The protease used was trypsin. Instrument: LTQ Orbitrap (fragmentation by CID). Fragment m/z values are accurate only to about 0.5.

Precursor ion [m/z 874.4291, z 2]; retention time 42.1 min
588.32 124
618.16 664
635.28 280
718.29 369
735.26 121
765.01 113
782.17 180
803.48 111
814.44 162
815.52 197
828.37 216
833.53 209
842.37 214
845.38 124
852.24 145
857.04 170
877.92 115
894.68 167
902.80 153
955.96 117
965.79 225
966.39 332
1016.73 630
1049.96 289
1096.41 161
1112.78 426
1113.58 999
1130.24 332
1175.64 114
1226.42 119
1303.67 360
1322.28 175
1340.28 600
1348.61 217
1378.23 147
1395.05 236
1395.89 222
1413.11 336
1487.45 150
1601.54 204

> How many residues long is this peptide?
It has 15 residues.

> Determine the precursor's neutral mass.
Neutral mass = 2 × (m/z − 1.00728) = 1746.844 Da.

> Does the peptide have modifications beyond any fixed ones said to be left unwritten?
Yes. What should be reported: oxidation on M1 and oxidation on M9.

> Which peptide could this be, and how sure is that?
M(ox)LFNLFNSM(ox)PSVSTK (high, 99%)

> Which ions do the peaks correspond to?
618.16  y6
635.28  b5
765.01  y7 or b6-NH3
782.17  b6
852.24  y8
966.39  y9
1096.41  y10-NH3
1113.58  y10
1130.24  b9
1226.42  y11
1340.28  y12
1487.45  y13
1601.54  b14